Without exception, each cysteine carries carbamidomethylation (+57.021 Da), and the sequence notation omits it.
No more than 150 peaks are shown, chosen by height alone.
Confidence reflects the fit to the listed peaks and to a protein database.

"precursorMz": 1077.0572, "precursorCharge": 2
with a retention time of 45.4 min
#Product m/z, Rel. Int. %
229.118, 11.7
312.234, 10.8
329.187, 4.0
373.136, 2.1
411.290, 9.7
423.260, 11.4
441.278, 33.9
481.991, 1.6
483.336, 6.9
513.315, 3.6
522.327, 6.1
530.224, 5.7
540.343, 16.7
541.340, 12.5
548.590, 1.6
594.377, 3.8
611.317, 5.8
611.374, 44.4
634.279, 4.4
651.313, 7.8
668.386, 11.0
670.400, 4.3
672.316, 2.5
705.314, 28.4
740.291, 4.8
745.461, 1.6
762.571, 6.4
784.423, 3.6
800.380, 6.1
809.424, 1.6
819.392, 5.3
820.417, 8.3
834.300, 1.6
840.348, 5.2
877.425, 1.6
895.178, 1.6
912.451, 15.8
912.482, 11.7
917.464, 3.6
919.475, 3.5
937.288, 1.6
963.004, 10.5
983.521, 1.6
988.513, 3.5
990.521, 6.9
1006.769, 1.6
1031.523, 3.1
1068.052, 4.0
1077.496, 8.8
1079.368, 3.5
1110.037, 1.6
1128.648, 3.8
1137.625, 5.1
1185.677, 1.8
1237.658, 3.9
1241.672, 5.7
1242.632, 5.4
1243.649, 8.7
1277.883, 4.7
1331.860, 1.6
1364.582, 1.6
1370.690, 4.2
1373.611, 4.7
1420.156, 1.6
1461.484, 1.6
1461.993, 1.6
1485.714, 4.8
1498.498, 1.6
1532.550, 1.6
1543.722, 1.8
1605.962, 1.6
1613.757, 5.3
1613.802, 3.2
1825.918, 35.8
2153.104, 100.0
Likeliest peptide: EVVLVAGDEPGVAVLAEDSGAR 99%
Chemical formula: C92H153N25O34; Theoretical neutral mass: 2152.1012 Da; Cleavages seen: 12 of 21; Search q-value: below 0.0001; Precursor neutral mass: 2152.100 Da
Peak identities: y6 634.279, y7 705.314, y9 917.464, y10 988.513, y13 1241.672, y14 1370.690, y15 1485.714, y17 1613.757, y19 1825.918, y20++ 963.004, b2 229.118, b4 441.278, b5 540.343, b6 611.374, b7 668.386, b9 912.482, y8-H2O 800.380, b4-H2O 423.260, b5-H2O 522.327, prec-H2O++ 1068.052, prec 2153.104, internal-AGDE 373.136

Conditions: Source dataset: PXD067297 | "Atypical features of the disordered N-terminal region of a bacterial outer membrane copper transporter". Species: Caulobacter vibrioides NA1000. Sample details: strain: NA1000; medium: PYE. Protease: trypsin. Instrument of acquisition: timsTOF Pro.